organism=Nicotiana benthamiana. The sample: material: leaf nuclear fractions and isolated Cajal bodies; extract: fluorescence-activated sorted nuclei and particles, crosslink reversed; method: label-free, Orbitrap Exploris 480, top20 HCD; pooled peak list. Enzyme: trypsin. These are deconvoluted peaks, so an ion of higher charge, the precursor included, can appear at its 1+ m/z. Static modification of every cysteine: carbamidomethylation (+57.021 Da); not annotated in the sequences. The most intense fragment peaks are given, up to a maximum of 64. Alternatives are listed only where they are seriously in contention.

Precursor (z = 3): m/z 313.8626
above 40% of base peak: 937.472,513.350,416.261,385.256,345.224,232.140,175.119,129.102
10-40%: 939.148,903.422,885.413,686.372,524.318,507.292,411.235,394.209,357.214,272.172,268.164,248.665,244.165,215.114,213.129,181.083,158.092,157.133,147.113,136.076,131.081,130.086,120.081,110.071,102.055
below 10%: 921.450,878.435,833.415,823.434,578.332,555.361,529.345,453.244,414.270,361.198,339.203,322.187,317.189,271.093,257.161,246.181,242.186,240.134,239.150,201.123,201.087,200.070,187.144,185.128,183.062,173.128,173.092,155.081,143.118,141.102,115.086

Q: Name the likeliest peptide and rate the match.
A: KQPGIAIGR (confident)

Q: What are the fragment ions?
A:
m/z 175.119: y1
m/z 232.140: y2
m/z 345.224: y3
m/z 416.261: y4
m/z 529.345: y5
m/z 257.161: b2
m/z 411.235: b4
m/z 524.318: b5
m/z 158.092: y1-NH3
m/z 215.114: y2-NH3
m/z 239.150: b2-H2O
m/z 240.134: b2-NH3
m/z 120.081: b2-H2O 2+
m/z 394.209: b4-NH3
m/z 507.292: b5-NH3
m/z 578.332: b6-NH3
m/z 268.164: int PGI
m/z 339.203: int PGIA

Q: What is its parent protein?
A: PHD finger-like domain-containing protein 5B (LOC104225591, A0A1U7WEQ8, Nicotiana sylvestris), residues 13 to 21.